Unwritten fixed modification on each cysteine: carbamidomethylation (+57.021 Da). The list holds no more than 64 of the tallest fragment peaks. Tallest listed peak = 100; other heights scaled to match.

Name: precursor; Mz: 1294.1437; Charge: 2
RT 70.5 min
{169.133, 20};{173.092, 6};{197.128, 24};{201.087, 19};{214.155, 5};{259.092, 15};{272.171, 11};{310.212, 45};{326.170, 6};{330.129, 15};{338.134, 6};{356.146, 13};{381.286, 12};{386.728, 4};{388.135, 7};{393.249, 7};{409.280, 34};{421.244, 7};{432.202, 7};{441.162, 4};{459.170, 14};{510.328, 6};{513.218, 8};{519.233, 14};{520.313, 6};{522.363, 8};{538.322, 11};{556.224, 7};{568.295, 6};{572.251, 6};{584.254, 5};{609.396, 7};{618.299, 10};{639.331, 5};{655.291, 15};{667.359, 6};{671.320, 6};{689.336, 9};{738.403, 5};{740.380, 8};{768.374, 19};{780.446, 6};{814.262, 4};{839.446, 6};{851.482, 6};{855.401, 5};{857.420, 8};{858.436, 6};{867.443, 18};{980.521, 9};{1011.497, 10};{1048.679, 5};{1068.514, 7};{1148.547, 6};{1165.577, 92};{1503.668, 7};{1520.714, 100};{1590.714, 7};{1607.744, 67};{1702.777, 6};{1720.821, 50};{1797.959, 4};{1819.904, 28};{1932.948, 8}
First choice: AEEEPVLVLSPEEPGPGPAAVSCPR 99%
Chemical formula: C112H179N29O39S
Calculated mass: 2586.2636 Da
Precursor mass error: +3.6 ppm
Cleavages seen: 18 of 24
Species: Homo sapiens
Measured neutral mass: 2586.273 Da
Order not shown by the fragments: A1-E2, P11-E13, P16-G17, P18-A19, P24-R25
Matched peaks:
- y2 +PR, 272.171
- y3 +C, 432.202
- y4 +S, 519.233
- y5 +V, 618.299
- y6 +A, 689.336
- y8 +PA, 857.420
- y10 +PG, 1011.497
- y11 +G, 1068.514
- y12 +P, 1165.577
- y15 +PEE, 1520.714
- y16 +S, 1607.744
- y17 +L, 1720.821
- y18 +V, 1819.904
- b2 +AE, 201.087
- b3 +E, 330.129
- b4 +E, 459.170
- b5 +P, 556.224
- b6 +V, 655.291
- b7 +L, 768.374
- b8 +V, 867.443
- b9 +L, 980.521
- y6-H2O, 671.320
- y12-NH3, 1148.547
- y15-NH3, 1503.668
- y16-NH3, 1590.714
- b4-H2O, 441.162
- a2, 173.092
- a7, 740.380
- a8, 839.446
- PV-CO internal, 169.133
- PV internal, 197.128
- EE internal, 259.092
- PVL internal, 310.212
- EPV internal, 326.170
- EEP-H2O internal, 338.134
- EEP internal, 356.146
- EEE internal, 388.135
- PVLV internal, 409.280
- PVLVL internal, 522.363
- PVLVLS internal, 609.396

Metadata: Organism: Homo sapiens. Conditions of this sample: clinical group: histologically normal; time: adult; material: gallbladder; extract: basic reversed-phase peptide fractionation; method: basic reversed-phase fractionation, LTQ Orbitrap Elite; fraction: 23. Peptides were fragmented with HCD.